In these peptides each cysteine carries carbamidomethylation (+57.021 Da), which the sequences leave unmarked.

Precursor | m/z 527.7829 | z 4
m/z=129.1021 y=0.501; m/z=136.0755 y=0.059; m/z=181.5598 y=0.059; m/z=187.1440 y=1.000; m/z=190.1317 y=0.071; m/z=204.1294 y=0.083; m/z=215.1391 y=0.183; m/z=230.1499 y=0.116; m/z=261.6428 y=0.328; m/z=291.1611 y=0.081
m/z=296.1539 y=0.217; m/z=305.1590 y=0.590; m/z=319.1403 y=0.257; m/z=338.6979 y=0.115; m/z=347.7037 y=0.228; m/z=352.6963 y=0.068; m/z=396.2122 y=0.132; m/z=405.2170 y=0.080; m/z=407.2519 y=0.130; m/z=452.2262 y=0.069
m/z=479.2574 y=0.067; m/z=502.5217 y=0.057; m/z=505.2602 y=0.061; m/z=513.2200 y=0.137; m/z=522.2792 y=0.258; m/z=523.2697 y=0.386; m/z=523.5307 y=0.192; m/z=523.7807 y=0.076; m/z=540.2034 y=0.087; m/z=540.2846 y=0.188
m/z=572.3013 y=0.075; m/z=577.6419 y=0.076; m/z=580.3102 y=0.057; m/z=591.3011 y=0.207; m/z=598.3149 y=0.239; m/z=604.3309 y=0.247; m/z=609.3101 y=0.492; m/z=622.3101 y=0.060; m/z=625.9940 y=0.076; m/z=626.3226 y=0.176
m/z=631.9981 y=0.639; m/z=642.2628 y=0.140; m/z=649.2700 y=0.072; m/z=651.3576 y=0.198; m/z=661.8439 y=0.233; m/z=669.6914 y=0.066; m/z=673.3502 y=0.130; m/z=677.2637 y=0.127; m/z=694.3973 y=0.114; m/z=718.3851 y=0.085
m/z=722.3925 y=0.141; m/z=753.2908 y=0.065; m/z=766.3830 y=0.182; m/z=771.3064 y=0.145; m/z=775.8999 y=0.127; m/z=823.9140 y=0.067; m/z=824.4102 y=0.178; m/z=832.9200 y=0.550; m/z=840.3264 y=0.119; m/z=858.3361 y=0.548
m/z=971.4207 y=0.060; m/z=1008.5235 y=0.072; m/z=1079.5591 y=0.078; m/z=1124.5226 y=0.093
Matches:
#1 TLTKNDLDKANKDKANRY (99%)
Modified residues: none
Theoretical neutral mass: 2107.1022 Da
Precursor error: +0.1 ppm
Intensity explained: 43%
From protein: Phosphatidylinositol 3,4,5-trisphosphate 3-phosphatase and dual-specificity protein phosphatase PTEN (PTEN, P60484)
Fragment ions: 187.1440 a2, 631.9981 y16+++, 832.9200 y14++, 604.3309 y10++, 598.3149 y15+++, 661.8439 y11++, 651.3576 y5, 523.5307 prec-NH3++++, 540.2846 y9++, 215.1391 b2, 766.3830 y6, 824.4102 y14-NH3++, 673.3502 b6, 775.8999 y13++, 230.1499 internal TK, 718.3851 y12++, 1079.5591 y9, 523.7807 prec-NH3++++ 13C, 1008.5235 y8, 452.2262 y3, 823.9140 y14-H2O++, 479.2574 y12+++, 669.6914 y17+++, 136.0755 imm. Y, 502.5217 y17++++

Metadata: The analysed material came from Homo sapiens. The digestion used chymotrypsin. Acquisition details: instrument Orbitrap Eclipse, fragmentation HCD.